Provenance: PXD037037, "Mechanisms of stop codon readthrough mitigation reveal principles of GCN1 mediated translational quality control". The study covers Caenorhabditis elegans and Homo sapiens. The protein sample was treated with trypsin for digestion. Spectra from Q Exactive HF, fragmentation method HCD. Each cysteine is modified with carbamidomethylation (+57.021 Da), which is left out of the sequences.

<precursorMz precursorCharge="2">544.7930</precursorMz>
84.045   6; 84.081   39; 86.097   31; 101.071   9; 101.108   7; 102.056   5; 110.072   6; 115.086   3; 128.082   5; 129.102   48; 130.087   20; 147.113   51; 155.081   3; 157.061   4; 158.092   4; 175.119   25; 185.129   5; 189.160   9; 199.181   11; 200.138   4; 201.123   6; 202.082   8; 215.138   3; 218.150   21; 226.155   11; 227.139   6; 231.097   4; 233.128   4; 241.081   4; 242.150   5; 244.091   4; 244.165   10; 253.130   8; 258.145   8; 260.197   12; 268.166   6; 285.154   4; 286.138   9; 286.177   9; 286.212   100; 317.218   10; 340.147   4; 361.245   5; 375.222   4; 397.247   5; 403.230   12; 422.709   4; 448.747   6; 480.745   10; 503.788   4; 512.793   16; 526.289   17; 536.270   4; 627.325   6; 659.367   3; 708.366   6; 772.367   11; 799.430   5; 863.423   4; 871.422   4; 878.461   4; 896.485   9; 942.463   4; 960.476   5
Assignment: KPGM[Oxidation]GVADVAK (0.99)
Theoretical neutral mass: 1087.5696 Da; Mass error: +1.7 ppm; Intensity explained: 45%; Bond coverage: 6 of 10; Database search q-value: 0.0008; Source protein: HMG box domain-containing protein (hmg-1.1, G5EFV4); Protein positions: 48-58; Protein's organism: Caenorhabditis elegans
Peak identities: 84.08: Imm-K-NH3, 101.11: a1, 129.10: y1-H2O, 130.09: y1-NH3, 147.11: y1, 200.14: y2-H2O, 201.12: y2-NH3, 218.15: y2, 226.16: b2, 286.14: int(VAD), 317.22: y3, 448.75: y10-CH4SO++, 480.75: y10++, 512.79: precursor-CH4SO++, 536.27: precursor-NH3++, 659.37: y7, 708.37: b8-CH4SO, 772.37: b8, 799.43: y9-CH4SO, 863.42: y9, 871.42: b9, 896.49: y10-CH4SO, 942.46: b10, 960.48: y10